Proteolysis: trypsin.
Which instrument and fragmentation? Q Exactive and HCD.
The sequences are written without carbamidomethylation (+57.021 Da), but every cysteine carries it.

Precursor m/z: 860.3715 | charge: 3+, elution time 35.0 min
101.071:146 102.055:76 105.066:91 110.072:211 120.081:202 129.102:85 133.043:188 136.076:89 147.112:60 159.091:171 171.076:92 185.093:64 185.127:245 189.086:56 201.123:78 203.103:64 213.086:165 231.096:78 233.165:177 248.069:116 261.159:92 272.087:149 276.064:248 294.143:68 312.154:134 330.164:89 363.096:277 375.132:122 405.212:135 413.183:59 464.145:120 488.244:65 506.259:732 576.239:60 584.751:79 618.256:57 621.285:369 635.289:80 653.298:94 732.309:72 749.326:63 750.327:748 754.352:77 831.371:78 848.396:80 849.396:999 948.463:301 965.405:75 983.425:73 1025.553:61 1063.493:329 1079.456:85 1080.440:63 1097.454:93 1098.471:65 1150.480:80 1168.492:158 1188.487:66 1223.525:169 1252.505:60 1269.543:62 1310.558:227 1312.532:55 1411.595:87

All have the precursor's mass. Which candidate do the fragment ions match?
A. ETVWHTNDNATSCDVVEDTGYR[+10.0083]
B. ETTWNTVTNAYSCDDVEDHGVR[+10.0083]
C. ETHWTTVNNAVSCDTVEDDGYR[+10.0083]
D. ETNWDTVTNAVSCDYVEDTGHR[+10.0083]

(A)
Count the b and y ions that match: 21 for A, 2 for B, 4 for C and 2 for D.

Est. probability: 99%
Annotation:
  102.055 a1
  110.072 H immonium
  133.043 C(cam) immonium
  136.076 Y immonium
  159.091 W immonium
  171.076 int. TS-H2O
  185.127 y1
  189.086 int. TS
  201.123 int. TV
  203.103 a2
  213.086 b2-H2O
  231.096 b2
  248.069 int. SC
  276.064 int. CD
  312.154 b3-H2O
  330.164 b3
  363.096 int. SCD
  375.132 int. CDV
  405.212 y3
  464.145 int. TSCD
  488.244 y4-H2O
  506.259 y4
  576.239 b10-NH3^2
  584.751 b10^2
  621.285 y5
  635.289 b11^2
  653.298 b5
  732.309 y6-H2O
  750.327 y6
  754.352 b6
  831.371 y7-H2O
  849.396 y7
  948.463 y8
  965.405 b8-H2O
  983.425 b8
  1063.493 y9
  1079.456 b9-H2O
  1080.440 b9-NH3
  1097.454 b9
  1150.480 b10-H2O
  1168.492 b10
  1223.525 y10
  1252.505 b11-NH3
  1269.543 b11
  1310.558 y11
  1411.595 y12